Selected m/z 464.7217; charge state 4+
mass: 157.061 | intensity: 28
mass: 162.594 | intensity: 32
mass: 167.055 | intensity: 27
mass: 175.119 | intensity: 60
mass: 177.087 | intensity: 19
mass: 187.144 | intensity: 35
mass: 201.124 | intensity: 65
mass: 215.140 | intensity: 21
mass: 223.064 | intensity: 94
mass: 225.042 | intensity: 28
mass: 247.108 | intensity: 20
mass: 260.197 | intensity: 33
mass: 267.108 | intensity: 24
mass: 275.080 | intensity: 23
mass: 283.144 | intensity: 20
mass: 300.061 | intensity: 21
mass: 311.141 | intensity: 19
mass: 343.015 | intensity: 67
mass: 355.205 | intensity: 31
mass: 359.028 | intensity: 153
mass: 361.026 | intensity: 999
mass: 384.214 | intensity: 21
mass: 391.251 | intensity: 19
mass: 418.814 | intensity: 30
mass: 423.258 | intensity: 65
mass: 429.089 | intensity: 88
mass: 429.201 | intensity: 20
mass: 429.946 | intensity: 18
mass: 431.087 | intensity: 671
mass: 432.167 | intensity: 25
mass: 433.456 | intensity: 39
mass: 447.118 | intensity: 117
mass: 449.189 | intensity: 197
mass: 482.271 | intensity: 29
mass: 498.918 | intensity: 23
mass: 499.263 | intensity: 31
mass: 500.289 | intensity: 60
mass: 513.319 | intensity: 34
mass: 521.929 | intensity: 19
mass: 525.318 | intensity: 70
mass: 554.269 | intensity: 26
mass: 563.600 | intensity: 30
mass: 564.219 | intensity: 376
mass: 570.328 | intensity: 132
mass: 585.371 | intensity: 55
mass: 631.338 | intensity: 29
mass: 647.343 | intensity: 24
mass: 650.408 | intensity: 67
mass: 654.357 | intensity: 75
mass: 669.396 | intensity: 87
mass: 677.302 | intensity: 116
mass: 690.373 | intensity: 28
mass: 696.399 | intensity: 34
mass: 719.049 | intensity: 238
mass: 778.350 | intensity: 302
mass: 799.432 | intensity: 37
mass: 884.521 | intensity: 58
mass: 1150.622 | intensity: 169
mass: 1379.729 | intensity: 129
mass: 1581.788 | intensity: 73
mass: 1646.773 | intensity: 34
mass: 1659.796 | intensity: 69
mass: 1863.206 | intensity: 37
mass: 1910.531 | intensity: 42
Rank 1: NC(cam)SDTQHESKVFYLK
How sure: confident, 99%
Also possible: none
PTMs: carbamidomethylation on C2
Elemental formula: C80H122N22O27S
Theoretical neutral mass: 1854.8570 Da
Error: +0.3 ppm
Backbone bonds with an ion: 8 of 14
Stretches of unproven order: N1-C2, S3-D4, T5-Q6, H7-E8, S9-K10, L14-K15
Annotated peaks: y(2) = 260.197; b(2) = 275.080; y(9)(3+) = 384.214; y(3) = 423.258; y(4) = 570.328; y(5) = 669.396; y(11)(2+) = 690.373; y(7) = 884.521; y(9) = 1150.622; y(11) = 1379.729; y(13) = 1581.788

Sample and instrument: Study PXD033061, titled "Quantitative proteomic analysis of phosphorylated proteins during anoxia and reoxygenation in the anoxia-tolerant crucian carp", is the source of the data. Source organism: Carassius carassius. Experimental condition: material: brain; extract: phosphopeptides (TiO2 enrichment). Proteins were proteolysed with trypsin. Instrument of acquisition: Q Exactive.